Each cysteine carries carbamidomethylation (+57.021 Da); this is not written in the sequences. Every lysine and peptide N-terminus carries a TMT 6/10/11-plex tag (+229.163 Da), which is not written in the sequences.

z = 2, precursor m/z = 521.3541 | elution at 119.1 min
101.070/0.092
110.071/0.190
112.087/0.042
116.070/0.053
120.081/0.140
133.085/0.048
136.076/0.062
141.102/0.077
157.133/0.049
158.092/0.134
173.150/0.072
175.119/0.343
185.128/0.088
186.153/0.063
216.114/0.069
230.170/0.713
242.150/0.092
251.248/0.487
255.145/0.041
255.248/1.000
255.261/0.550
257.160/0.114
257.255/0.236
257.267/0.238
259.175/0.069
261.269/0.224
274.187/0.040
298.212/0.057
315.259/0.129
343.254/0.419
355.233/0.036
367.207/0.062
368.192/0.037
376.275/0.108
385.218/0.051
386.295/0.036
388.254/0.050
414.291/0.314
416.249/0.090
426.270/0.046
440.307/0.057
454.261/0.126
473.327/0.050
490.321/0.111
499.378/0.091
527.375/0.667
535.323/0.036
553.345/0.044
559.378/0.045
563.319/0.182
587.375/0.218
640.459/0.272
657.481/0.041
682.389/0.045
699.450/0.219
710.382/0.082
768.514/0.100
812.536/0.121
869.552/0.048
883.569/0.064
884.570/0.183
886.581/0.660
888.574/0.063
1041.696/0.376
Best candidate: LALLQVR - 0.99
Mods: only the fixed ones; Theoretical neutral mass: 1040.6909 Da; Share of listed intensity explained: 40%; Residues whose order the peaks leave open: none
Explained peaks: 230.170 is tag ion; 527.375 is b3; 343.254 is b1; 1041.696 is precursor; 175.119 is y1; 414.291 is b2; 640.459 is b4; 699.450 is y6; 158.092 is y1-NH3; 315.259 is a1; 257.160 is y2-NH3; 768.514 is b5; 101.070 is imm. Q; 499.378 is a3; 298.212 is int(ALL); 385.218 is y3-NH3; 426.270 is int(ALLQ); 112.087 is imm. R-NH3; 274.187 is y2; 355.233 is int(LLQ); 386.295 is a2

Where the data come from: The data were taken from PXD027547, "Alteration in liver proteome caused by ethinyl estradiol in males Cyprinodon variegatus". The analysed material came from Cyprinodon variegatus. Sample details: run type: fraction series; material: liver; sex: male; TMT mix: 5 ethinyl estradiol 100 ng/L pools and 5 solvent control (DMSO) pools; time: 7 days exposure. Digest: trypsin. Spectrometer: LTQ Orbitrap Elite.